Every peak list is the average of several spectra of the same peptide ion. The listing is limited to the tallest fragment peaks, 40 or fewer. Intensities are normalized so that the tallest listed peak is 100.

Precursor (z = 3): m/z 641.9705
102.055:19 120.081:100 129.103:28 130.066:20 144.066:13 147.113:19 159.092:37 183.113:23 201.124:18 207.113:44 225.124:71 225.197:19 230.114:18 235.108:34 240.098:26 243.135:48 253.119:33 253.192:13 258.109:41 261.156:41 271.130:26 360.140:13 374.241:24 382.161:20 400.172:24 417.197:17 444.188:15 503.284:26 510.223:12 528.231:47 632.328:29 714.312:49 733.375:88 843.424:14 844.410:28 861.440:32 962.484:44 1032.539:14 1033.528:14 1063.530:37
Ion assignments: 147.11 [y(1)], 261.16 [y(2)], 374.24 [y(3)], 503.28 [y(4)], 632.33 [y(5)], 733.38 [y(6)], 861.44 [y(7)], 962.48 [y(8)], 1063.53 [y(9)], 271.13 [b(2)], 400.17 [b(3)], 528.23 [b(4)], 714.31 [b(5)], 129.10 [y(1)-H2O], 843.42 [y(7)-H2O], 844.41 [y(7)-NH3], 253.12 [b(2)-H2O], 382.16 [b(3)-H2O], 510.22 [b(4)-H2O], 144.07 [a(1)], 243.14 [a(2)], 230.11 [internal TQ], 240.10 [internal EQ-H2O], 258.11 [internal EQ], 360.14 [internal TEE], 444.19 [internal EQW], 102.06 [E immonium], 120.08 [F immonium], 159.09 [W immonium]
Leading candidate: (+42.01)-EVEQWFTTQTEELNK
ID confidence: firm, 99%
Calculated monoisotopic mass: 1922.8898 Da
Intensity explained: 77%
Source protein: Keratin, type I cuticular Ha1 (KRT31, Q15323)
Residues: 242-256
Organism: Homo sapiens

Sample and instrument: This sample is of Homo sapiens origin. Fragmented using HCD.